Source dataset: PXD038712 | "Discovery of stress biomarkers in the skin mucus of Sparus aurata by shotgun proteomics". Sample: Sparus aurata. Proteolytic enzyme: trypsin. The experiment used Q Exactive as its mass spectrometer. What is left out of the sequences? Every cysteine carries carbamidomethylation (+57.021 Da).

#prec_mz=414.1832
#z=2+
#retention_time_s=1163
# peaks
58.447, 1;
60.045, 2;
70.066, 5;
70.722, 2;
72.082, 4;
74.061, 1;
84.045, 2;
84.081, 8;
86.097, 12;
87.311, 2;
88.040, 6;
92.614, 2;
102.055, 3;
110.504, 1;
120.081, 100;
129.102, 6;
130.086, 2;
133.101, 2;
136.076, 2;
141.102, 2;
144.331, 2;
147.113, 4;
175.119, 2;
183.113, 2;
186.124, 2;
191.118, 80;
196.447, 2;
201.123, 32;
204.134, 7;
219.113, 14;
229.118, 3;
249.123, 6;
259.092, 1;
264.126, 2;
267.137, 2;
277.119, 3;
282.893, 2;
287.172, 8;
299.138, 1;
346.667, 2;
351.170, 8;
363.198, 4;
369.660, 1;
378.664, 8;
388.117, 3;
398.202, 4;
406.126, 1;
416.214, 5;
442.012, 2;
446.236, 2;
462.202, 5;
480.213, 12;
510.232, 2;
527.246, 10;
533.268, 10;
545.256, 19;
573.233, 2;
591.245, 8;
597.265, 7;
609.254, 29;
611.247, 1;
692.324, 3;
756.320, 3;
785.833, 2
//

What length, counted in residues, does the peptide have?
7 residues long.

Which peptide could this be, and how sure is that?
AFEEM[Oxidation]GK
Confidence in the match: 99%

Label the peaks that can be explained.
84.045: imm E-H2O
84.081: imm K-NH3
102.055: imm E
120.081: imm F
129.102: y1-H2O
130.086: y1-NH3
147.113: y1
186.124: y2-H2O
191.118: a2
204.134: y2
219.113: b2
249.123: internal FE-CO
259.092: internal EE
277.119: internal FE
287.172: y3-CH4SO
346.667: y6-CH4SO++
351.170: y3
369.660: y6-H2O++
378.664: y6++
388.117: internal EEM[Oxidation]-H2O
406.126: internal EEM[Oxidation]
416.214: y4-CH4SO
462.202: y4-H2O
480.213: y4
545.256: y5-CH4SO
591.245: y5-H2O
609.254: y5
692.324: y6-CH4SO
756.320: y6

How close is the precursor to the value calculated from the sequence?
The calculated m/z is 414.1838, so the error is -1.5 ppm.